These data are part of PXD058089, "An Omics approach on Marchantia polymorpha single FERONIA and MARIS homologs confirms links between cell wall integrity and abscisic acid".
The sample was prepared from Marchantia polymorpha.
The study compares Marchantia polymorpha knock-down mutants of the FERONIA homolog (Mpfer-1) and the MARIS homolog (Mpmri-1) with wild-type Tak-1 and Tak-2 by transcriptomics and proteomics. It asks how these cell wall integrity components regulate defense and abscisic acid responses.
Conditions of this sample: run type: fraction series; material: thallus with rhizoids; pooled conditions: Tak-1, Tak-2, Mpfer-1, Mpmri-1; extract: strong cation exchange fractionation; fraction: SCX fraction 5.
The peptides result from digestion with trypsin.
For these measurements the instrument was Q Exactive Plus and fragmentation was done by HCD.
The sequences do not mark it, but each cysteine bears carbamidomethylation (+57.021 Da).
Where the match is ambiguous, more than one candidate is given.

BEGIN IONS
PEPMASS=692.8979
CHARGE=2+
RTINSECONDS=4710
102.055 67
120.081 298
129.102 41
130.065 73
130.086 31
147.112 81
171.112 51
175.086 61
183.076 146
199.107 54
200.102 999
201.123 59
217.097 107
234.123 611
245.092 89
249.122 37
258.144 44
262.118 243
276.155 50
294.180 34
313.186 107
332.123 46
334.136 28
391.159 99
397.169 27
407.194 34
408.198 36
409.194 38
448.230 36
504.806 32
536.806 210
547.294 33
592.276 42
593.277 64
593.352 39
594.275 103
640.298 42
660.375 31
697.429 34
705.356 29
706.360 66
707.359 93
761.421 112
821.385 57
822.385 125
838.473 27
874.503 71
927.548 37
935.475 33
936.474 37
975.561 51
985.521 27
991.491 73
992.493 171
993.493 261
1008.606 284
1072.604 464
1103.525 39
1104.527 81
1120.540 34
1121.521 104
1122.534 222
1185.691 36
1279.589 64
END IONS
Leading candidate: AQIPTITLVM[Oxidation]GPK - very high, 99%
Error: +1.2 ppm; Matched intensity: 40%; Precursor neutral mass: 1383.781 Da; Order taken from the database: A1-Q2, V9-P12
Peak annotations: y1-H2O 129.102, y1-NH3 130.086, y1 147.112, b2-NH3 183.076, b2 200.102, b3 313.186, y10-CH4SO(2+) 504.806, y10(2+) 536.806, y5 547.294, y11(2+) 593.352, y6 660.375, y7 761.421, y8 874.503, y9 975.561, y10-CH4SO 1008.606, y10 1072.604, y11 1185.691